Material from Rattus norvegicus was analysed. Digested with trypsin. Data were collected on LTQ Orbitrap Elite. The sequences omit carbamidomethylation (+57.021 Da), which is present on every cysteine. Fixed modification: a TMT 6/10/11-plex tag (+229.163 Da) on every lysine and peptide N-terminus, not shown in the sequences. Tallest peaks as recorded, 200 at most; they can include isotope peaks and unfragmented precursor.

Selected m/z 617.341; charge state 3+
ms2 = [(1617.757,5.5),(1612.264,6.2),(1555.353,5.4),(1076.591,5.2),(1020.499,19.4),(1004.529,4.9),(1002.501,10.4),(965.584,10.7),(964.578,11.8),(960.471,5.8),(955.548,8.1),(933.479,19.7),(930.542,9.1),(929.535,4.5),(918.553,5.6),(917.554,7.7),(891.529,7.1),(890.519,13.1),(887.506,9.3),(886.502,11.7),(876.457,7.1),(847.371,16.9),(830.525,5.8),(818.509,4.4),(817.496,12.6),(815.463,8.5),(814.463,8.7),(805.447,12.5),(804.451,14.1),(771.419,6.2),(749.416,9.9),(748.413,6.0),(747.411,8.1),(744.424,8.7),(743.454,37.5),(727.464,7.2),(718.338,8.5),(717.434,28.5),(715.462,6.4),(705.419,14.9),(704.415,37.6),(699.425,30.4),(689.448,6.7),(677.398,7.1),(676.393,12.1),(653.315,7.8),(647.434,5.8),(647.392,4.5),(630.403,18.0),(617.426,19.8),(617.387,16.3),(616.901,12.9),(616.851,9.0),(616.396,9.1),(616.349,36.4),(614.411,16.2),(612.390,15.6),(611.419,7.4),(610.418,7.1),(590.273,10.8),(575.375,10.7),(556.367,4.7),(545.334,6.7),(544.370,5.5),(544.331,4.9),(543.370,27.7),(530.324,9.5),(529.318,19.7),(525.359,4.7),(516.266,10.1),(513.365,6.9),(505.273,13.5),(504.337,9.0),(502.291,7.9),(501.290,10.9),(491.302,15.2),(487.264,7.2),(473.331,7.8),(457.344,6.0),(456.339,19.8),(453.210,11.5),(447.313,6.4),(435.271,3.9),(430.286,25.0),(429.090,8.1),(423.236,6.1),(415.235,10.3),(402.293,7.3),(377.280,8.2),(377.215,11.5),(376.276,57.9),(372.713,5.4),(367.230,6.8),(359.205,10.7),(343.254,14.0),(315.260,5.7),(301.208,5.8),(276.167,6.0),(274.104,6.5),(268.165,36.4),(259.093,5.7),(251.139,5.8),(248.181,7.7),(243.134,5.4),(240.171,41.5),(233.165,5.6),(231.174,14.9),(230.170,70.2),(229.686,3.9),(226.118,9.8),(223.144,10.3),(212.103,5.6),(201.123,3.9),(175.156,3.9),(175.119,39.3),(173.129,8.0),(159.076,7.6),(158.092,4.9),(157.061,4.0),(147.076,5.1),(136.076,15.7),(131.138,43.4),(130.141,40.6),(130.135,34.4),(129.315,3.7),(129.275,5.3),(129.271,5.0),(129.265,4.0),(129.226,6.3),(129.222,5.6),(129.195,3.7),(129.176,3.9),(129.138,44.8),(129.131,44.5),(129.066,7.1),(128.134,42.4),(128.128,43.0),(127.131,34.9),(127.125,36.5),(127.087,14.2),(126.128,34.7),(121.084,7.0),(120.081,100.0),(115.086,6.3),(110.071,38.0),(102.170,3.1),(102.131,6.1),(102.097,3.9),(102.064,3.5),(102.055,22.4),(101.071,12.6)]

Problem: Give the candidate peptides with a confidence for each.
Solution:
1. SILSSLSGEELQTTR [strong]

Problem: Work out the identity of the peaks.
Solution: imm. Q 101.071 | imm. E 102.055 | reporter 126.128 | reporter 127.125 | reporter 127.131 | reporter 128.128 | reporter 128.134 | reporter 129.131 | reporter 129.138 | reporter 130.135 | reporter 130.141 | reporter 131.138 | y1-NH3 158.092 | y1 175.119 | whole tag 230.170 | whole tag isotope 231.174 | int SGE 274.104 | y2 276.167 | y3-H2O 359.205 | y3 377.215 | a2 402.293 | b2 430.286 | y4-H2O 487.264 | y4 505.273 | b3-H2O 525.359 | b3 543.370 | b3 isotope 544.370 | b4-H2O 612.390 | b4 630.403 | b5-H2O 699.425 | b5 717.434 | b6 830.525 | b7 917.554 | b7 isotope 918.553 | y9 1020.499

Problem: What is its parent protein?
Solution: Family with sequence similarity 114, member A2 (Fam114a2, A0ABK0LAK6), residues 264 to 278 (other genes whose proteins hold it: 1).

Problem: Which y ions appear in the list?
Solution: y1, y2, y3, y4 and y9.